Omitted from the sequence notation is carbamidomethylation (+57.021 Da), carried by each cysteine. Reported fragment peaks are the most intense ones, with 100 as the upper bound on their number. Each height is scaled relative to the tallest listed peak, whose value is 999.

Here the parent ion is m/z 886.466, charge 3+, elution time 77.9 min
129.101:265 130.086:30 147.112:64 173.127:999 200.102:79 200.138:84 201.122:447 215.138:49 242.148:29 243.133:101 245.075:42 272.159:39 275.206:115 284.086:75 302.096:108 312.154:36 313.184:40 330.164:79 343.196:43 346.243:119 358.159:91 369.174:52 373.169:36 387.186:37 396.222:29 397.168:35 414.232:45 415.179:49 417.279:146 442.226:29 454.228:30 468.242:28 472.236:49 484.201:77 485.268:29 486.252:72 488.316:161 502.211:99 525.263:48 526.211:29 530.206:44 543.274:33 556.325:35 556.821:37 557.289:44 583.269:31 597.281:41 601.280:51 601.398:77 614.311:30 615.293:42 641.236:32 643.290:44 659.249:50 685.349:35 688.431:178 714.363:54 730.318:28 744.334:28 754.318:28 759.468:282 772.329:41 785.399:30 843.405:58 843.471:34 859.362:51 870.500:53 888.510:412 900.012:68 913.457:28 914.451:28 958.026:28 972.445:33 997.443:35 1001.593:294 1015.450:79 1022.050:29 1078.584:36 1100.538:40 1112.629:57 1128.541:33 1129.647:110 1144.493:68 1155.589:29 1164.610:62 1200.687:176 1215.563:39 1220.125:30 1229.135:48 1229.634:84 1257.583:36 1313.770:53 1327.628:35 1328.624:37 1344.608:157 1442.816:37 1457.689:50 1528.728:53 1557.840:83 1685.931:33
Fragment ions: y1 +K at 147.112, y2 +K at 275.206, y3 +A at 346.243, y4 +A at 417.279, y5 +A at 488.316, y6 +L at 601.398, y7 +S at 688.431, y8 +A at 759.468, y9 +E at 888.510, y10 +L at 1001.593, y11 +Q at 1129.647, y12 +A at 1200.687, y13 +I at 1313.770, y14 +Q[Deamidated] at 1442.816, y15 +D at 1557.840, y16 +K at 1685.931, y16²⁺ at 843.471, y17²⁺ +L at 900.012, y19²⁺ +ED at 1022.050, y20²⁺ +L at 1078.584, y22²⁺ +GD at 1164.610, y23²⁺ +E at 1229.135, b2 +SL at 201.122, b3 +E at 330.164, b4 +G at 387.186, b5 +D at 502.211, b6 +L at 615.293, b7 +E at 744.334, b8 +D at 859.362, b9 +L at 972.445, b10 +K at 1100.538, b11 +D at 1215.563, b12 +Q[Deamidated] at 1344.608, b13 +I at 1457.689, b14 +A at 1528.728, y1-H2O at 129.101, y1-NH3 at 130.086, y9-H2O at 870.500, y11-NH3 at 1112.629, y11-H2O²⁺ at 556.325, y11-NH3²⁺ at 556.821, y23-H2O²⁺ at 1220.125, b3-H2O at 312.154, b4-H2O at 369.174, b5-H2O at 484.201, b6-H2O at 597.281, a2 at 173.127, int AQ at 200.102, int AK at 200.138, int LE-CO at 215.138, int QL at 242.148, int LE at 243.133, int ED at 245.075, int ASL at 272.159, int EGD-H2O at 284.086, int EGD at 302.096, int IAQ at 313.184, int ASLA at 343.196, int DLE at 358.159, int KDQ[Deamidated] at 373.169, int LEGD at 415.179, int Q[Deamidated]IAQ at 442.226, int DLKD at 472.236, int EDLK at 486.252, y23²⁺ 13C at 1229.634
Sequences that fit:
- SLEGDLEDLKDQ[Deamidated]IAQLEASLAAAKK - 99%
Modified residues: deamidation on Q12
Chemical formula: C114H193N29O43
Calculated monoisotopic mass: 2656.3807 Da
Backbone bonds with an ion: 23 of 24
From protein: Lamin-B1 (LMNB1, P20700)
Position in protein: 158-182
Precursor neutral mass: 2656.376 Da

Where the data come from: The biological material was derived from Homo sapiens. The sample: clinical group: histologically normal; time: fetal; material: heart; extract: basic reversed-phase peptide fractionation; method: basic reversed-phase fractionation, LTQ Orbitrap Elite; fraction: 04. The peptides come from proteins digested with trypsin. Fragmentation method: HCD.